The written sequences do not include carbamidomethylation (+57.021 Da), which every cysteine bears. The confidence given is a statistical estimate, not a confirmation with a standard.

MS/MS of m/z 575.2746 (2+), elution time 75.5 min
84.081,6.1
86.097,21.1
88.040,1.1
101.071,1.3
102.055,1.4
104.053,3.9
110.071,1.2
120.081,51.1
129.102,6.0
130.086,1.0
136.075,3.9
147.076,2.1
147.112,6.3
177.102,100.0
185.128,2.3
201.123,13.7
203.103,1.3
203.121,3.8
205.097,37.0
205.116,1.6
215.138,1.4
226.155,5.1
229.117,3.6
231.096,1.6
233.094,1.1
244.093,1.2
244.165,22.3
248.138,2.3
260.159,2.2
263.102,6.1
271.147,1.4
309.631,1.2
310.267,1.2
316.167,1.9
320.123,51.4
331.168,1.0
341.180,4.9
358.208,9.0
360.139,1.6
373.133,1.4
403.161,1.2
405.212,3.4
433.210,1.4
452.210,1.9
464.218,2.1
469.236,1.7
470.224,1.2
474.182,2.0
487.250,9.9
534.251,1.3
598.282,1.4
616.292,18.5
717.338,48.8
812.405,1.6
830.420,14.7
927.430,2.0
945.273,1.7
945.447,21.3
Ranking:
* GFDLTEENPK (confidence 0.99)
Modified residues: none
Chemical formula: C50H76N12O19
Precursor error: -0.3 ppm
Explained intensity: 93%
Neutral mass: 1148.535 Da
Order not fixed by the main ion series: G1-F2
Marked peaks:
177.102 → a2+
320.123 → b3+
120.081 → imm(F)
717.338 → y6+
205.097 → b2+
244.165 → y2+
945.447 → y8+
86.097 → imm(L/I)
616.292 → y5+
830.420 → y7+
201.123 → int(DL-CO)
487.250 → y4+
358.208 → y3+
147.112 → y1+
263.102 → int(FD)
84.081 → imm(K-NH3)
129.102 → y1-H2O+
226.155 → y2-H2O+
341.180 → y3-NH3+
229.117 → int(DL)
405.212 → a4+
464.218 → y8-H2O++
474.182 → int(TEEN)
927.430 → y8-H2O+
469.236 → y4-H2O+
231.096 → int(TE)
360.139 → int(TEE)
812.405 → y7-H2O+
433.210 → b4+
598.282 → y5-H2O+
215.138 → int(LT)
373.133 → int(EEN)
102.055 → imm(E)
203.103 → int(TE-CO)
534.251 → b5+
470.224 → y4-NH3+
244.093 → int(EN)
88.040 → imm(D)
130.086 → y1-NH3+

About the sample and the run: The sample material stems from Homo sapiens. Recorded for this sample: strain: K562; treatment: none (nuclear proteome); extract: nuclear extract, FASP digest; method: label-free, SAX fractionation; fraction: SAX pH 8. These are HCD spectra.